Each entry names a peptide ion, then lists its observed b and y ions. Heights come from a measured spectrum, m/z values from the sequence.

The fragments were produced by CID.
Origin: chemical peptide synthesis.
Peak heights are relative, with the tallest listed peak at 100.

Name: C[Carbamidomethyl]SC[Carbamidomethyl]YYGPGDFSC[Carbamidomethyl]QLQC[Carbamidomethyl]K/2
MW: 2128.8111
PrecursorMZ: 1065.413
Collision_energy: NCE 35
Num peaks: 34
307.14 2 y2
408.10 6 b3
435.20 4 y3
548.29 5 y4
571.16 6 b4
593.26 1 y9^2
670.29 2 y11^2
676.34 3 y5
698.80 4 y12^2
734.23 17 b5
780.33 4 y13^2
791.25 7 b6
836.38 12 y6
861.87 2 y14^2
888.30 1 b7
923.41 19 y7
941.88 15 y15^2
945.32 1 b8
985.40 3 y16^2
1070.48 3 y8
1185.50 7 y9
1207.42 7 b10
1242.52 2 y10
1294.45 4 b11
1339.58 48 y11
1396.60 100 y12
1454.48 3 b12
1559.66 25 y13
1582.54 3 b13
1695.62 6 b14
1722.73 6 y14
1823.68 5 b15
1882.76 1 y15
1983.71 2 b16

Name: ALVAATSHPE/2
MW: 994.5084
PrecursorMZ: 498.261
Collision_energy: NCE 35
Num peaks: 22
148.06 1 y1
185.13 28 b2
245.11 20 y2
284.20 38 b3
321.15 1 y6^2
355.23 27 b4
376.21 1 b8^2
382.17 18 y3
406.20 50 y8^2
424.73 7 b9^2
426.27 36 b5
462.74 3 y9^2
469.20 35 y4
527.32 23 b6
570.25 52 y5
614.35 11 b7
641.29 56 y6
712.33 100 y7
751.41 27 b8
811.39 70 y8
848.46 1 b9
924.48 1 y9

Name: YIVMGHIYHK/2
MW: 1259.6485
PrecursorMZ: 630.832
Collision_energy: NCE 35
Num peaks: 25
277.15 37 b2
284.17 5 y2
349.19 1 y5^2
351.18 1 b6^2
376.22 25 b3
377.70 5 y6^2
407.72 1 b7^2
443.22 8 y7^2
447.24 19 y3
489.25 1 b8^2
492.76 100 y8^2
507.26 3 b4
549.30 12 y9^2
557.78 19 b9^2
560.32 12 y4
564.29 3 b5
697.38 16 y5
701.34 13 b6
754.40 59 y6
814.43 21 b7
885.44 61 y7
977.49 20 b8
984.51 80 y8
1097.59 1 y9
1114.55 28 b9

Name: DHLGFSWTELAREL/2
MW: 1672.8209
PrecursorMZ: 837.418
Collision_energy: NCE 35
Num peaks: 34
253.09 25 b2
261.14 1 y2
366.18 33 b3
416.23 1 y7^2
417.25 14 y3
422.19 1 b7^2
423.20 12 b4
488.28 21 y4
509.27 1 y8^2
537.24 1 b9^2
570.27 24 b5
601.37 28 y5
626.32 1 y10^2
629.30 2 b11^2
654.83 1 y11^2
657.30 16 b6
707.35 27 b12^2
711.37 3 y12^2
730.41 20 y6
771.87 67 b13^2
779.90 53 y13^2
831.46 15 y7
843.38 2 b7
944.43 7 b8
1017.54 36 y8
1073.47 13 b9
1104.57 78 y9
1186.55 17 b10
1251.64 23 y10
1257.59 17 b11
1308.66 100 y11
1413.69 2 b12
1421.74 54 y12
1542.73 1 b13

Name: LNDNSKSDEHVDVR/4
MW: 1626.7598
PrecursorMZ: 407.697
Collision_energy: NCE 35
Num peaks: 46
175.12 1 y1
195.11 1 y3^2
209.12 1 y5^3
228.13 3 b2
244.65 1 y4^2
252.13 1 y6^3
274.19 15 y2
290.48 1 y7^3
313.17 1 y5^2
319.49 1 y8^3
336.67 1 b6^2
343.16 1 b3
362.18 1 y9^3
377.70 16 y6^2
380.19 1 b7^2
380.84 3 b10^3
389.21 3 y3
391.19 1 y10^3
413.86 1 b11^3
429.21 8 y11^3
435.21 1 y7^2
437.70 6 b8^2
452.20 8 b12^3
457.20 1 b4
467.55 39 y12^3
478.73 3 y8^2
485.22 1 b13^3
488.28 4 y4
502.22 1 b9^2
505.57 100 y13^3
542.77 1 y9^2
544.24 1 b5
570.75 2 b10^2
586.29 1 y10^2
620.28 1 b11^2
625.34 1 y5
643.31 1 y11^2
672.33 1 b6
677.80 1 b12^2
700.82 1 y12^2
727.33 1 b13^2
754.38 1 y6
759.36 1 b7
874.39 1 b8
956.44 1 y8
1003.43 1 b9

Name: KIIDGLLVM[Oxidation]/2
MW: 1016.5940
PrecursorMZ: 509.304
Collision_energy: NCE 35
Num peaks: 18
166.05 32 y1
242.19 2 b2
264.16 1 b5^2
265.12 36 y2
355.27 24 b3
377.25 1 b7^2
378.21 33 y3
426.78 2 b8^2
470.30 13 b4
491.29 5 y4
527.32 3 b5
548.31 11 y5
640.40 40 b6
663.34 26 y6
753.49 54 b7
776.42 6 y7
852.56 100 b8
889.51 1 y8

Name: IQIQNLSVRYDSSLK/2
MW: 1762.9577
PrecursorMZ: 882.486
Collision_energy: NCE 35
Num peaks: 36
260.20 3 y2
347.23 3 y3
355.23 5 b3
434.26 48 y4
483.29 3 b4
484.26 2 y8^2
526.81 2 b9^2
549.29 6 y5
584.32 1 y10^2
597.34 5 b5
608.35 1 b10^2
641.34 2 y11^2
665.86 5 b11^2
705.37 19 y12^2
709.38 3 b12^2
710.42 8 b6
712.35 12 y6
752.89 5 b13^2
761.91 64 y13^2
797.45 2 b7
809.43 6 b14^2
825.94 10 y14^2
868.45 30 y7
896.52 1 b8
967.52 10 y8
1052.62 17 b9
1054.55 40 y9
1167.64 20 y10
1215.68 8 b10
1281.68 26 y11
1330.71 100 b11
1409.74 18 y12
1417.74 8 b12
1504.78 12 b13
1522.82 19 y13
1617.86 25 b14

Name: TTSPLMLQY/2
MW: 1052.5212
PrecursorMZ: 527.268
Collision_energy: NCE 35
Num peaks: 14
182.08 21 y1
203.10 1 b2
290.13 1 b3
310.14 15 y2
387.19 2 b4
423.22 86 y3
500.27 15 b5
554.26 15 y4
631.31 100 b6
667.35 3 y5
744.40 20 b7
764.40 8 y6
851.43 3 y7
872.45 38 b8